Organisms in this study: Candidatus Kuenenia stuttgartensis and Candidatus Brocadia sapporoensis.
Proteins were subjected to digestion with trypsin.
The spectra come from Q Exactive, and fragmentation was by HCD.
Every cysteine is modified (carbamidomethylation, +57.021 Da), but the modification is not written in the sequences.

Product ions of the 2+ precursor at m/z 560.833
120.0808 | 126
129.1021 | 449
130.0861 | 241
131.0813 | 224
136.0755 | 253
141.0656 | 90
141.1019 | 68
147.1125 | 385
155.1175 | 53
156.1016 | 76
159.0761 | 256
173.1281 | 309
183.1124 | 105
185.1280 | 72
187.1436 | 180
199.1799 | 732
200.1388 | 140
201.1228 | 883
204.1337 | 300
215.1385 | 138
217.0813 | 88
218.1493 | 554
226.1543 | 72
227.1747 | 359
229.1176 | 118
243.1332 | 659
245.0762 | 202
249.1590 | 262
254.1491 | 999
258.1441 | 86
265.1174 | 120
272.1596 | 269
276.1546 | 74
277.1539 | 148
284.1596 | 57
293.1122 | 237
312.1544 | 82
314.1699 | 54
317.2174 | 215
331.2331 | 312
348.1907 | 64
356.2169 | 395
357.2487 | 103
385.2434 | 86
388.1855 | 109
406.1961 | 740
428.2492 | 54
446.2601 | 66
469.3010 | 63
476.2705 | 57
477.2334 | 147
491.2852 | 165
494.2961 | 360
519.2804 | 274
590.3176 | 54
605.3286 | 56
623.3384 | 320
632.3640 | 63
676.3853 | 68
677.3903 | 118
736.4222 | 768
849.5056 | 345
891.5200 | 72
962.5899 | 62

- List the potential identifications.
  ASLIIEYIAK
Certainty: very strong, 99%

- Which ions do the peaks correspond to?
  129.1021: y(1)-H2O
130.0861: y(1)-NH3
131.0813: a(2)
136.0755: immonium Y
141.0656: b(2)-H2O
147.1125: y(1)
159.0761: b(2)
185.1280: internal-IA
199.1799: internal-LI-CO
200.1388: y(2)-H2O
201.1228: y(2)-NH3
215.1385: internal-IE-CO
218.1493: y(2)
227.1747: internal-LI
243.1332: internal-IE
249.1590: internal-YI-CO
254.1491: b(3)-H2O
265.1174: internal-EY-CO
272.1596: b(3)
277.1539: internal-YI
293.1122: internal-EY
331.2331: y(3)
348.1907: internal-YIA
356.2169: internal-IIE
357.2487: a(4)
385.2434: b(4)
388.1855: internal-IEY-H2O
406.1961: internal-IEY
469.3010: internal-LIIE
477.2334: internal-EYIA
494.2961: y(4)
519.2804: internal-IIEY
605.3286: y(5)-H2O
623.3384: y(5)
736.4222: y(6)
849.5056: y(7)
962.5899: y(8)

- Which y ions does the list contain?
  y1, y2, y3, y4, y5, y6, y7 and y8.

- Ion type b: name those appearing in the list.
  b2, b3 and b4.

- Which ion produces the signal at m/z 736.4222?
  The peak at m/z 736.4222 is y(6): the last 6 residues (IEYIAK), charge 1+.